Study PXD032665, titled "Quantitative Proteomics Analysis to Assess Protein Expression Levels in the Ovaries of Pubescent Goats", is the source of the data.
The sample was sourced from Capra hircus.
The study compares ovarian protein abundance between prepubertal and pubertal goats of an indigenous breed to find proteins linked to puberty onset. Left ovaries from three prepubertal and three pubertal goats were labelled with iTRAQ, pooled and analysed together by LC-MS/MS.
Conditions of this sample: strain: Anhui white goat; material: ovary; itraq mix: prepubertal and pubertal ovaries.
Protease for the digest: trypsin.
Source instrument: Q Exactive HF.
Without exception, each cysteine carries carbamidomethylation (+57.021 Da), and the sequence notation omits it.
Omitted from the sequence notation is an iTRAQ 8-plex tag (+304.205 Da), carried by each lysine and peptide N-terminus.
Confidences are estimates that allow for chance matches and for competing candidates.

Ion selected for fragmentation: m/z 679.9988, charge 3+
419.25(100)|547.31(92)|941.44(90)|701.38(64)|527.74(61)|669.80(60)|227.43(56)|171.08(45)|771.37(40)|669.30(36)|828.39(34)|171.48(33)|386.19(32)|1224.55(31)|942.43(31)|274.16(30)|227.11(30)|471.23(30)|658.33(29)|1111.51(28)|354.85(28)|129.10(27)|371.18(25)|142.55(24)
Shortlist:
- NQPGP[Oxidation]P[Oxidation]GP[Oxidation]P[Oxidation]GP[Oxidation]P[Oxidation]GNAGAR - 0.70
Interpreted peaks:
- 658.33: y7
- 771.37: y8
- 386.19: y8(2+)
- 828.39: y9
- 941.44: y10
- 471.23: y10(2+)
- 527.74: y11(2+)
- 1111.51: y12
- 1224.55: y13
- 669.30: y14(2+)
- 419.25: b1
- 547.31: b2
- 701.38: b4
- 171.08: int. GP[Oxidation]